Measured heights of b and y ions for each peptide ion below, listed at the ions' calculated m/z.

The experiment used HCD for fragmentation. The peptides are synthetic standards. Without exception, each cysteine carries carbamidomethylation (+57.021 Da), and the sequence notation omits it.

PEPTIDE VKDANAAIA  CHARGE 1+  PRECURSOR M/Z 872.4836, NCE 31
[228.171, 0.120] b2, [343.198, 0.120] b3, [414.235, 0.150] b4, [528.278, 0.230] b5, [599.315, 0.420] b6
[670.352, 0.960] b7, [783.436, 1.000] b8

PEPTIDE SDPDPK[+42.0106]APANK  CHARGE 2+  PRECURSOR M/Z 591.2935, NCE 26
[203.066, 0.040] b2, [261.156, 0.010] y2, [384.224, 0.270] y7^2, [415.146, 0.020] b4, [429.246, 0.090] y4
[441.738, 0.020] y8^2, [490.264, 1.000] y9^2, [500.283, 0.040] y5, [547.777, 0.020] y10^2, [682.304, 0.010] b6
[753.341, 0.020] b7, [767.441, 0.220] y7, [882.468, 0.030] y8, [979.521, 0.060] y9

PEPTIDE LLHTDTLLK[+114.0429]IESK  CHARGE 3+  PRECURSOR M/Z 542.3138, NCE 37
[147.113, 0.280] y1, [227.175, 0.060] b2, [234.145, 1.000] y2, [290.658, 0.030] b5^2, [341.182, 0.040] b6^2
[359.708, 0.030] y5^2, [363.187, 0.430] y3, [364.234, 0.440] b3, [416.250, 0.050] y6^2, [465.282, 0.120] b4
[476.271, 0.940] y4, [580.309, 0.310] b5, [681.357, 0.960] b6, [699.883, 0.030] y11^2, [718.409, 0.930] y5
[794.441, 0.410] b7, [831.493, 0.490] y6, [907.525, 0.190] b8, [944.578, 0.030] y7, [1160.652, 0.020] y9
[1261.700, 0.020] y10

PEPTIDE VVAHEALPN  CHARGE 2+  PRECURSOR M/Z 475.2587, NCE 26
[133.061, 0.030] y1, [199.144, 0.020] b2, [230.114, 1.000] y2, [343.198, 0.020] y3, [407.240, 0.030] b4
[409.232, 0.010] b8^2, [536.283, 0.060] b5, [607.320, 0.340] b6, [720.404, 0.690] b7, [751.373, 0.020] y7

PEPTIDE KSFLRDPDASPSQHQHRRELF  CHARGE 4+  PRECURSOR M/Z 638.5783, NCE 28
[166.086, 0.030] y1, [216.134, 0.020] b2, [374.211, 0.130] b6^2, [478.916, 0.040] y11^3, [480.251, 0.060] b8^2
[507.927, 0.010] y12^3, [515.769, 0.010] b9^2, [559.285, 0.040] b10^2, [602.299, 0.120] y15^3, [611.299, 0.010] b16^3
[692.675, 0.030] y17^3, [717.871, 0.160] y11^2, [730.370, 0.060] y18^3, [747.415, 0.050] b6, [761.387, 0.040] y12^2
[779.393, 0.300] y19^3, [796.906, 0.150] y13^2, [808.404, 1.000] y20^3, [854.419, 0.030] y14^2, [902.945, 0.150] y15^2

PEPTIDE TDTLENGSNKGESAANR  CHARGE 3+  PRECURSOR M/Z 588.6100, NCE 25
[217.082, 0.360] b2, [259.638, 0.020] y5^2, [318.130, 0.180] b3, [360.199, 0.050] y3, [416.717, 0.030] y8^2
[431.214, 0.040] b4, [431.236, 0.030] y4, [473.739, 0.030] y9^2, [517.255, 0.070] y10^2, [518.268, 0.150] y5
[545.765, 0.190] y11^2, [559.260, 0.010] b11^2, [560.256, 0.050] b5, [602.787, 0.520] y12^2, [623.781, 0.040] b12^2
[647.311, 0.030] y6, [667.297, 0.920] b13^2, [674.299, 0.020] b6, [704.332, 0.110] y7, [723.850, 0.490] y14^2
[774.374, 1.000] y15^2, [831.888, 0.160] y16^2

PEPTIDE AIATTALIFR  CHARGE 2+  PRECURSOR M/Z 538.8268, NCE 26
[175.119, 0.020] y1, [185.128, 0.480] b2, [256.166, 0.140] b3, [322.187, 0.060] y2, [357.213, 0.070] b4
[360.724, 0.020] y6^2, [411.248, 0.010] y7^2, [435.271, 0.090] y3, [446.766, 0.010] y8^2, [458.261, 0.020] b5
[503.308, 0.010] y9^2, [529.298, 0.030] b6, [548.355, 0.140] y4, [619.393, 0.200] y5, [642.382, 0.020] b7
[720.440, 0.280] y6, [821.488, 0.380] y7, [892.525, 1.000] y8

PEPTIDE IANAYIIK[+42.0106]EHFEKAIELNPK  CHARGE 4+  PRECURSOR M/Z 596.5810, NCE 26
[147.113, 0.020] y1, [185.128, 0.530] b2, [244.166, 0.150] y2, [299.171, 0.200] b3, [358.208, 0.040] y3
[370.208, 0.100] b4, [456.779, 0.030] y8^2, [471.293, 0.080] y4, [521.301, 0.020] y9^2, [533.272, 0.060] b5
[542.295, 0.080] y13^3, [579.989, 0.300] y14^3, [594.835, 0.060] y10^2, [595.330, 0.040] b15^3, [600.335, 0.100] y5
[617.684, 0.380] y15^3, [646.356, 0.030] b6, [663.364, 0.130] y11^2, [672.038, 0.630] y16^3, [676.038, 0.040] b17^3
[695.717, 0.300] y17^3, [713.419, 0.070] y6, [714.053, 0.070] b18^3, [727.886, 0.160] y12^2, [733.732, 0.610] y18^3
[757.411, 0.490] y19^3, [784.456, 0.080] y7, [800.430, 0.010] b13^2, [812.938, 0.500] y13^2, [835.949, 0.030] b14^2
[869.480, 1.000] y14^2, [892.491, 0.010] b15^2, [912.551, 0.030] y8, [926.022, 0.650] y15^2, [957.012, 0.020] b16^2
[1007.554, 0.450] y16^2, [1043.073, 0.090] y17^2

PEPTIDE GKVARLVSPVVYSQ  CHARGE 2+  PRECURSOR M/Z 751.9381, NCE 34
[147.076, 0.740] y1, [186.124, 0.080] b2, [234.108, 1.000] y2, [285.192, 0.030] b3, [356.229, 0.010] b4
[362.745, 0.010] b7^2, [397.172, 0.190] y3, [406.261, 0.060] b8^2, [454.787, 0.350] b9^2, [496.240, 0.030] y4
[504.322, 0.520] b10^2, [512.330, 0.100] b5, [553.856, 0.310] b11^2, [625.414, 0.060] b6, [635.388, 0.050] b12^2
[678.904, 0.020] b13^2, [692.361, 0.040] y6, [724.483, 0.250] b7, [779.393, 0.020] y7, [811.515, 0.200] b8
[908.568, 0.030] b9, [1007.636, 0.610] b10, [1106.704, 0.700] b11, [1147.647, 0.010] y10, [1218.684, 0.040] y11
[1269.768, 0.220] b12, [1317.753, 0.040] y12, [1356.800, 0.050] b13